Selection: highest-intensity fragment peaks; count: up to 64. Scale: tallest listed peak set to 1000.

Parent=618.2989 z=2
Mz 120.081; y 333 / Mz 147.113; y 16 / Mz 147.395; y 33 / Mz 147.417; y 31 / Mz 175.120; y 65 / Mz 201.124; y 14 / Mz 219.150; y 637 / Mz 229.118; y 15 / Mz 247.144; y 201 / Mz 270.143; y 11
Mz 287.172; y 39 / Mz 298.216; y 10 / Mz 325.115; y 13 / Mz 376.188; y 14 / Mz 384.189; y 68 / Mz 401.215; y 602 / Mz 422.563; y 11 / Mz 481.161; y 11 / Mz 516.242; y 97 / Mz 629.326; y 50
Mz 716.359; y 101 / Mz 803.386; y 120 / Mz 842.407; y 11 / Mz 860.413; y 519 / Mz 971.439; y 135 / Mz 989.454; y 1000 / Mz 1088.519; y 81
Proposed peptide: FVEGSSLDPER (confidence 99%)
Molecular formula: C53H82N14O20
Theoretical neutral mass: 1234.5830 Da
Share of listed intensity explained: 96%
Observed mass: 1234.583 Da
Residues whose order the peaks leave open: P9-E10
Peak identities:
m/z 989.45: y9
m/z 219.15: a2
m/z 401.22: y3
m/z 860.41: y8
m/z 120.08: immonium F
m/z 247.14: b2
m/z 971.44: y9-H2O
m/z 803.39: y7
m/z 716.36: y6
m/z 516.24: y4
m/z 1088.52: y10
m/z 384.19: y3-NH3
m/z 175.12: y1
m/z 629.33: y5
m/z 229.12: int(VE)
m/z 201.12: int(SL)
m/z 376.19: b3
m/z 842.41: y8-H2O

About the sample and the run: Species in the dataset: Spodoptera frugiperda and Trichoplusia ni. Sample conditions: strain: High Five; material: cells; extract: tryptic peptides, high pH reversed-phase prefractionated; method: MaxQuant Andromeda peak list, HCD FTMS. The protease here was trypsin. Where isotope peaks gave a fragment's charge, it was converted to its singly charged m/z.